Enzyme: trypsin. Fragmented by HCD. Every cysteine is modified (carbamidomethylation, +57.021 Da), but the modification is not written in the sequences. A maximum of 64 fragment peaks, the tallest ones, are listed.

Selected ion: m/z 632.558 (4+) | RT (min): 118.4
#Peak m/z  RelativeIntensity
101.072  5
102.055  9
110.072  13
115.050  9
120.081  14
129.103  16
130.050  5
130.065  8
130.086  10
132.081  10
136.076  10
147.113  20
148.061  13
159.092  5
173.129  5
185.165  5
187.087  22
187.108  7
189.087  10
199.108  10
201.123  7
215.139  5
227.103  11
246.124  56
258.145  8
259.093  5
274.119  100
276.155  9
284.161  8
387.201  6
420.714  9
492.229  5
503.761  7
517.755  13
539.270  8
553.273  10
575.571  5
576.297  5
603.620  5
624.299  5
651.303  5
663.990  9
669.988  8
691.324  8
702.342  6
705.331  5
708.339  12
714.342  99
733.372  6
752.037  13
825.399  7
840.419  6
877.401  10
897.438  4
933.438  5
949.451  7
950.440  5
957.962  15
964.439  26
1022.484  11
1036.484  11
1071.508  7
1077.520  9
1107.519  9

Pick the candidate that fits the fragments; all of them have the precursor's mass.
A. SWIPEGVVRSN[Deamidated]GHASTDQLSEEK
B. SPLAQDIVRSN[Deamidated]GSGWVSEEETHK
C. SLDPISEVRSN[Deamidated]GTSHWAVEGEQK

Answer: A

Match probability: 0.99
Ions assigned:
274.12,b2
714.34,y20+++
246.12,a2
147.11,y1
129.10,y1-H2O
957.96,y18++
110.07,Imm-H
752.04,y21+++
708.34,b20+++
1022.48,y19++
1036.48,y9
227.10,internal PE
189.09,internal ST
199.11,internal PE-CO
130.09,y1-NH3
102.06,Imm-E
1107.52,y10
276.16,y2
258.15,y2-H2O
201.12,internal LS
949.45,y8
702.34,b13-NH3++
840.42,b16++
733.37,y6
387.20,b3
492.23,y4
651.30,y12++
159.09,Imm-W
101.07,Imm-Q
259.09,internal EE
173.13,internal LS-CO